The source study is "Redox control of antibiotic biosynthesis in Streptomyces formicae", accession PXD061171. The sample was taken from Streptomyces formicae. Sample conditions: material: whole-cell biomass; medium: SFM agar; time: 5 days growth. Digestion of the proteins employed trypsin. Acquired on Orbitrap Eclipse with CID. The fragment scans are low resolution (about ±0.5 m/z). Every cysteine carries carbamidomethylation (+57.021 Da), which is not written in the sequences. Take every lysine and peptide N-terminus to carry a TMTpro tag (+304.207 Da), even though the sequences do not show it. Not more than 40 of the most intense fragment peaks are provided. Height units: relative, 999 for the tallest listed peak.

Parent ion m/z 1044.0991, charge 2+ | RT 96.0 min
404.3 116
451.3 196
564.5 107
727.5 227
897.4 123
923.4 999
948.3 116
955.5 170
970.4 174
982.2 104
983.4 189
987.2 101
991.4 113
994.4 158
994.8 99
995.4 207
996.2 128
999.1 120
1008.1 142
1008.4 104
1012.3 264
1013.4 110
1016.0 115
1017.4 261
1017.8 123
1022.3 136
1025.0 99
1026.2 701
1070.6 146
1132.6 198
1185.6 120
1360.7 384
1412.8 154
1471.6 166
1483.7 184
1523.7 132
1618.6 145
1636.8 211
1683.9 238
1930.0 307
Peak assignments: y1 451.3 | y2 564.5 | y3 727.5 | y5 955.5 | y6 1070.6 | y7 1185.6 | y9 1412.8 | y10 1483.7 | y12 1683.9 | b1 404.3 | b7 1017.4 | b8 1132.6 | b10 1360.7 | b11 1523.7 | b12 1636.8
Best hit: VSLANLDDLDYLK
Certainty: near certain
Formula: C82[13C]14H157N17[15N]4O29 | Share of listed intensity explained: 36% | Backbone bonds with an ion: 9 of 12 | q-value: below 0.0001